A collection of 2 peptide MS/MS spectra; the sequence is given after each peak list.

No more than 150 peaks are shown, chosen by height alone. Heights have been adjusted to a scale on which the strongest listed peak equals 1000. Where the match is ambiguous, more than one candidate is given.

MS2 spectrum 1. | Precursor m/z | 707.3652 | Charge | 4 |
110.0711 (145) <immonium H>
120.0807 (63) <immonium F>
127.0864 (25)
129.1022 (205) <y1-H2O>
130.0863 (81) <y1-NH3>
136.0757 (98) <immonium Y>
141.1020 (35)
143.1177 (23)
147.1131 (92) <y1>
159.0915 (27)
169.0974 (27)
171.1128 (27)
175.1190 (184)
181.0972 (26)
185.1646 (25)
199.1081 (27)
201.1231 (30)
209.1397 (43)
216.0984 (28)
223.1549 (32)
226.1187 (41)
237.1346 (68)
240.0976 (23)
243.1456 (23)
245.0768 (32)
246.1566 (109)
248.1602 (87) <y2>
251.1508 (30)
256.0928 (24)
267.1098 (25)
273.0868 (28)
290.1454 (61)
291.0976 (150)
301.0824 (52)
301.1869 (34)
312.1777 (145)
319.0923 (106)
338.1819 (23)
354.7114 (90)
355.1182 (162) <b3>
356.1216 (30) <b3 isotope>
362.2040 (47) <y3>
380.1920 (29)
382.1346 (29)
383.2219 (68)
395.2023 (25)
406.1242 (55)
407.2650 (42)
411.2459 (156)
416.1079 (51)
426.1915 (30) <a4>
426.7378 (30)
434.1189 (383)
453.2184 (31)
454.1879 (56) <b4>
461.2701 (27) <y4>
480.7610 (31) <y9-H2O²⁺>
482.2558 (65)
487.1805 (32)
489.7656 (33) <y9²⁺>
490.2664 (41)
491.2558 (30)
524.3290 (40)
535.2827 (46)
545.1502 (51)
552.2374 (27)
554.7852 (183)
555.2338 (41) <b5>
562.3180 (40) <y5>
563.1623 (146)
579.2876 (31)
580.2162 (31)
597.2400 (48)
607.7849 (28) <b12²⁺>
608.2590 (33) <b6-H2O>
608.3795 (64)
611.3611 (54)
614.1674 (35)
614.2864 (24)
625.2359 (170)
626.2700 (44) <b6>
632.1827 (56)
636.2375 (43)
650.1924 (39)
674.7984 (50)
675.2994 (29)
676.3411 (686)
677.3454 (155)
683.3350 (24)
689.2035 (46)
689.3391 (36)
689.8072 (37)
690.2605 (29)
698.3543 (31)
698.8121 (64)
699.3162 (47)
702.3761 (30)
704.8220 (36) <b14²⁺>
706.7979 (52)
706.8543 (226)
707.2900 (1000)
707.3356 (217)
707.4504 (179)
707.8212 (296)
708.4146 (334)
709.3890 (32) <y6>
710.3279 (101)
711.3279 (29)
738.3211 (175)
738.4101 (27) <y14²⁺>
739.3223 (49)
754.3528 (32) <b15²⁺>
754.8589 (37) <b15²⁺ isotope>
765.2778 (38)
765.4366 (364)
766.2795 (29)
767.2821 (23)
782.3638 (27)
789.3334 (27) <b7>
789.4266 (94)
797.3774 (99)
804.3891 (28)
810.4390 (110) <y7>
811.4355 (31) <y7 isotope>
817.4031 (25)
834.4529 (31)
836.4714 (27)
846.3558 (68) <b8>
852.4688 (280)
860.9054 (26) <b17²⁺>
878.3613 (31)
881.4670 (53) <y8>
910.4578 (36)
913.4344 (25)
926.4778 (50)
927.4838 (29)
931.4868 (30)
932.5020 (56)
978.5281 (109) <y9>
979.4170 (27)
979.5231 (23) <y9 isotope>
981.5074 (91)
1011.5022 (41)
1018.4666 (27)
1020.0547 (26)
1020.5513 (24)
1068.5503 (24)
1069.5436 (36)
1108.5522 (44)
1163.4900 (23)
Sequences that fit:
* C[Carbamidomethyl]GHVTAYGPGLTHGVVNKPATFTVNTK, 99%

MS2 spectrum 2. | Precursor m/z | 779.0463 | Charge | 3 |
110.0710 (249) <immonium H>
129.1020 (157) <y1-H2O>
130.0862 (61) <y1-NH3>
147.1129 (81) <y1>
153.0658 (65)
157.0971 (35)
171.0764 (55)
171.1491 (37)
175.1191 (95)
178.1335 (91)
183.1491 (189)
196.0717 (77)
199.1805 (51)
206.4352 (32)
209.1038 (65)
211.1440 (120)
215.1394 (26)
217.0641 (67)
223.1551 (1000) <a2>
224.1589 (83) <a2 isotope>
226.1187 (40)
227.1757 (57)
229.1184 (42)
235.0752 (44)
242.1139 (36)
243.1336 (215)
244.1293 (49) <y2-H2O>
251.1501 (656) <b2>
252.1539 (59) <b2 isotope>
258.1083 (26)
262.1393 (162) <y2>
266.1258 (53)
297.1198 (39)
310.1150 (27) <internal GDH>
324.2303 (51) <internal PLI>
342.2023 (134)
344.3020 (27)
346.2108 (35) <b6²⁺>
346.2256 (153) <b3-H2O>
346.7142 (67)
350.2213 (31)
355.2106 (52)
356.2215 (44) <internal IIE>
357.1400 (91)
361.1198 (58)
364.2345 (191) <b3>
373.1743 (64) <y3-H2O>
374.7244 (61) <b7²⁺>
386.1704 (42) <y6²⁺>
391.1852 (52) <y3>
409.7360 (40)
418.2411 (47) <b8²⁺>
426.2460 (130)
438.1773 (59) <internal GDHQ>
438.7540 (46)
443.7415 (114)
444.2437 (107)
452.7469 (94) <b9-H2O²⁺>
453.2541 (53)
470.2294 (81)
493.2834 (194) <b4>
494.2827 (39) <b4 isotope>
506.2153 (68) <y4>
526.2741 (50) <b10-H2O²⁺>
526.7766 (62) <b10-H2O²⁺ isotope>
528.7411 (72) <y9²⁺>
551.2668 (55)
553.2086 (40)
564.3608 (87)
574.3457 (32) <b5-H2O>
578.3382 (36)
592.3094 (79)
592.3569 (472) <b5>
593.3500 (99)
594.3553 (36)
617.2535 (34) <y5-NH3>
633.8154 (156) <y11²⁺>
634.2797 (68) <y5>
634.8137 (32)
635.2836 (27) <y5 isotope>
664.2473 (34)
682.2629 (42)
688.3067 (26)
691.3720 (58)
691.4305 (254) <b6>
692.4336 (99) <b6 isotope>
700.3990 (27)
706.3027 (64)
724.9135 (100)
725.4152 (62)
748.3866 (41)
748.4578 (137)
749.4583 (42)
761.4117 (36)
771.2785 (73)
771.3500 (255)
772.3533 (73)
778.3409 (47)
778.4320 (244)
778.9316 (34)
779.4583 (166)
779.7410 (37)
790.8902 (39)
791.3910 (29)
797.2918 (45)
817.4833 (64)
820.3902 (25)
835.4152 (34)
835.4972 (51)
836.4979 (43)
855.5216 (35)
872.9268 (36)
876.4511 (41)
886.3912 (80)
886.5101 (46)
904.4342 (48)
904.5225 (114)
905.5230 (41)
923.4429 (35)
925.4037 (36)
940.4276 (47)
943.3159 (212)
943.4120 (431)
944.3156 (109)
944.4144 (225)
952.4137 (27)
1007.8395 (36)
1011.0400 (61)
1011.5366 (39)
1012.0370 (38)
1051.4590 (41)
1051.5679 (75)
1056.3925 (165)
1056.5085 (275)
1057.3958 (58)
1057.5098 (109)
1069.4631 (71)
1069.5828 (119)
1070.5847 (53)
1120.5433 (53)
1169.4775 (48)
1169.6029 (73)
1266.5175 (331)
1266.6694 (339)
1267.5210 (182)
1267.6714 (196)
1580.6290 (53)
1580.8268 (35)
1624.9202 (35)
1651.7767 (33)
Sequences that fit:
* HIIEVVGSSM[Oxidation]PLIGDHQDEDK, 99%

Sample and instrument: The sample analysed here came from Homo sapiens. Frag. method: HCD.